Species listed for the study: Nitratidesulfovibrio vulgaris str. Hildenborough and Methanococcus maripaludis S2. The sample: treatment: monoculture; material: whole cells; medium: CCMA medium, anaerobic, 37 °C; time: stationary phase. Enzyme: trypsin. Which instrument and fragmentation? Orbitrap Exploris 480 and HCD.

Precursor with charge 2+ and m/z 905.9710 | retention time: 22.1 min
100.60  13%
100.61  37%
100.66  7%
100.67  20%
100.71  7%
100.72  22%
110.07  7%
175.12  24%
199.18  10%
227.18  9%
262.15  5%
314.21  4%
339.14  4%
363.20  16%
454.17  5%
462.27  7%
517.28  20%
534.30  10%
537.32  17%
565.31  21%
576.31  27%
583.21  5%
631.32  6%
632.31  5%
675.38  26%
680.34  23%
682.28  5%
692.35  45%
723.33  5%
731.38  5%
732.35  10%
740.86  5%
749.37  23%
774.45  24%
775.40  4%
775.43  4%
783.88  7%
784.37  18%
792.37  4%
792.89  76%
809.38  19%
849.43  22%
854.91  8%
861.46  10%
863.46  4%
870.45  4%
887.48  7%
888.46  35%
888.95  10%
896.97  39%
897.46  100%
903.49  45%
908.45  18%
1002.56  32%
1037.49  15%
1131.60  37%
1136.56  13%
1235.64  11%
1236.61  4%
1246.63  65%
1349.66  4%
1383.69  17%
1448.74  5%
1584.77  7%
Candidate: LLSNHDEVEVVNVTSR, 0.99
Formula: C76H127N23O28 | Calculated monoisotopic mass: 1809.9221 Da | Share of listed intensity explained: 76% | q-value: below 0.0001 | Source protein: N-acetyl-gamma-glutamyl-phosphate reductase (argC, Q6M102)
Assignments:
| m/z | ion |
|---|---|
| 110.07 | H immonium |
| 175.12 | y1 |
| 199.18 | a2 |
| 227.18 | b2 |
| 262.15 | y2 |
| 314.21 | b3 |
| 339.14 | SNH internal |
| 363.20 | y3 |
| 454.17 | SNHD internal |
| 462.27 | y4 |
| 537.32 | a5 |
| 565.31 | b5 |
| 576.31 | y5 |
| 675.38 | y6 |
| 680.34 | b6 |
| 692.35 | y12^2+ |
| 740.86 | y13-NH3^2+ |
| 749.37 | y13^2+ |
| 774.45 | y7 |
| 775.40 | b14^2+ |
| 783.88 | y14-H2O^2+ |
| 784.37 | y14-NH3^2+ |
| 792.89 | y14^2+ |
| 809.38 | b7 |
| 849.43 | y15^2+ |
| 896.97 | parent-H2O^2+ |
| 897.46 | parent-NH3^2+ |
| 903.49 | y8 |
| 908.45 | b8 |
| 1002.56 | y9 |
| 1037.49 | b9 |
| 1131.60 | y10 |
| 1136.56 | b10 |
| 1235.64 | b11 |
| 1246.63 | y11 |
| 1349.66 | b12 |
| 1383.69 | y12 |
| 1448.74 | b13 |
| 1584.77 | y14 |